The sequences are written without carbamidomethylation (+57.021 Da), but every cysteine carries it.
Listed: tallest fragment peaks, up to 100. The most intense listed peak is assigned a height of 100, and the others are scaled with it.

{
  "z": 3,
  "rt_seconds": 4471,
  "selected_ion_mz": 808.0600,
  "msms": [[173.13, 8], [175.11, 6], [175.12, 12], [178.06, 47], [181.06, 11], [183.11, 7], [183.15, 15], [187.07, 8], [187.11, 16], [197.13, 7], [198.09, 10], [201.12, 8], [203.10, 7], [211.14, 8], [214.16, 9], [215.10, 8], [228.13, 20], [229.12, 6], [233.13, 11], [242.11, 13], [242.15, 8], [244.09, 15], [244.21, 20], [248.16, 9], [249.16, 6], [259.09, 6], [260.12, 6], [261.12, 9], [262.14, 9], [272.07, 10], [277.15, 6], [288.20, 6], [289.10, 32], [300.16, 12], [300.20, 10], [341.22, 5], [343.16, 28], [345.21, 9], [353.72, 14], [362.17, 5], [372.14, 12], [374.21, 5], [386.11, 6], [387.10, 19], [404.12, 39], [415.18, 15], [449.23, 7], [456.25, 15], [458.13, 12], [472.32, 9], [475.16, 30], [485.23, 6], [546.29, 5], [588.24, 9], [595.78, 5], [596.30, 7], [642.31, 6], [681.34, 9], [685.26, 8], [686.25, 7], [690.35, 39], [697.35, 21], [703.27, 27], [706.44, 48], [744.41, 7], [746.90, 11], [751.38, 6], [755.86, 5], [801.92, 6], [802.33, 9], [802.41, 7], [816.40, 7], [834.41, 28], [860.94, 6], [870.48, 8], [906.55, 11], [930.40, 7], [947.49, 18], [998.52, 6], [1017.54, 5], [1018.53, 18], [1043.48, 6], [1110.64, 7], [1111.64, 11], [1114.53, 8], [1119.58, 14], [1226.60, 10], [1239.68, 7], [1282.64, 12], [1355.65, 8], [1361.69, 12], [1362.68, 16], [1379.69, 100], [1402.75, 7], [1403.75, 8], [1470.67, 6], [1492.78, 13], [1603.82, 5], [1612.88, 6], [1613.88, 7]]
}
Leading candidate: CQDALDVQLPYTALHTFSNTK (near certain, 99%)
Mods: only the fixed ones; Molecular formula: C106H164N28O35S; Calculated mass: 2421.1635 Da; Precursor mass error: -2.2 ppm; Explained intensity: 64%; Measured neutral mass: 2421.158 Da
Peaks accounted for: y_2 248.16, y_4 449.23, y_5 596.30, y_6 697.35, y_7 834.41, y_8 947.49, y_9 1018.53, y_10 1119.58, y_11 1282.64, y_12 1379.69, y_12++ 690.35, y_13 1492.78, y_13++ 746.90, b_2 289.10, b_3 404.12, b_4 475.16, b_5 588.24, b_6 703.27, b_7 802.33, b_8 930.40, b_9 1043.48, y_7-H2O 816.40, y_12-H2O 1361.69, y_12-NH3 1362.68, y_12-H2O++ 681.34, y_14-NH3 1603.82, y_14-H2O++ 801.92, y_14-NH3++ 802.41, b_2-NH3 272.07, b_3-H2O 386.11, b_3-NH3 387.10, b_4-NH3 458.13, b_6-H2O 685.26, b_6-NH3 686.25, internal-LP-CO 183.15, internal-DA 187.07, internal-DV-CO 187.11, internal-LD-CO 201.12, internal-LP 211.14, internal-QL-CO 214.16, internal-DV 215.10, internal-VQ 228.13, internal-LD 229.12, internal-PY-CO 233.13, internal-QL 242.15, internal-QD 244.09, internal-PY 261.12, internal-DAL 300.16, internal-VQL 341.22, internal-DVQ 343.16, internal-PYT 362.17, internal-LPY 374.21, internal-DALD 415.18, internal-LDVQ 456.25, internal-PYTAL 546.29

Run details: Source organism: Entamoeba histolytica HM-1:IMSS. Experimental condition: strain: HM-1:IMSS; material: trophozoites; genotype: HA-EhRacM overexpression; treatment: DSP crosslinking; medium: BIS medium; extract: anti-HA co-immunoprecipitation eluate. Digestion was done with trypsin. Measurements were performed with Orbitrap Fusion Lumos as the instrument.